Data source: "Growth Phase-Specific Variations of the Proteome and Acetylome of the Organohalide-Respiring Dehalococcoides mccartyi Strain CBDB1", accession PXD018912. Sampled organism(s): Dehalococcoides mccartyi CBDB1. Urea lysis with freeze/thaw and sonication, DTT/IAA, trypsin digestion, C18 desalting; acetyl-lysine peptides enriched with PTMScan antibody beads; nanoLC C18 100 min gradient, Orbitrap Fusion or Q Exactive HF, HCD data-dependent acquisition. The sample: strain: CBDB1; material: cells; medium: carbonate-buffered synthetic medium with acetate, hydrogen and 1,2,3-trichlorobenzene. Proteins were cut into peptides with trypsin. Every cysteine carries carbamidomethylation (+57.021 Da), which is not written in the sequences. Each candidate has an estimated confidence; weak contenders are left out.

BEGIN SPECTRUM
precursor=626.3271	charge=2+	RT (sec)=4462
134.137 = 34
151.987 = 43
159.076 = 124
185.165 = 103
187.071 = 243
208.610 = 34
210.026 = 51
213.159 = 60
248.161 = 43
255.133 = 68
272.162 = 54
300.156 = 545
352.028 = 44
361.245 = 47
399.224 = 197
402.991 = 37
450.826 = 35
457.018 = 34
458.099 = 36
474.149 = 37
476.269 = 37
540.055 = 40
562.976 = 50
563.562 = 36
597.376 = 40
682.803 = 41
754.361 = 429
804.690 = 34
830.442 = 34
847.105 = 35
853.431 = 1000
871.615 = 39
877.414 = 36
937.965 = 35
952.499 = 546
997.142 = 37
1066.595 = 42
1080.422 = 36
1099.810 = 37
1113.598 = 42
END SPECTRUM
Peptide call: DALVVYDDLTK (99%)
PTMs: none; Chemical formula: C56H90N12O20; Matched intensity: 76%; Cleavages seen: 7 of 10; Species: Dehalococcoides mccartyi; Measured neutral mass: 1250.640 Da; Residues whose order the peaks leave open: D1-A2, Y6-D7, T10-K11
Annotated peaks:
- 159.076: a2
- 185.165: internal-LV-CO
- 187.071: b2
- 213.159: internal-LV
- 248.161: y2
- 272.162: a3
- 300.156: b3
- 361.245: y3
- 399.224: b4
- 476.269: y4
- 754.361: y6
- 853.431: y7
- 952.499: y8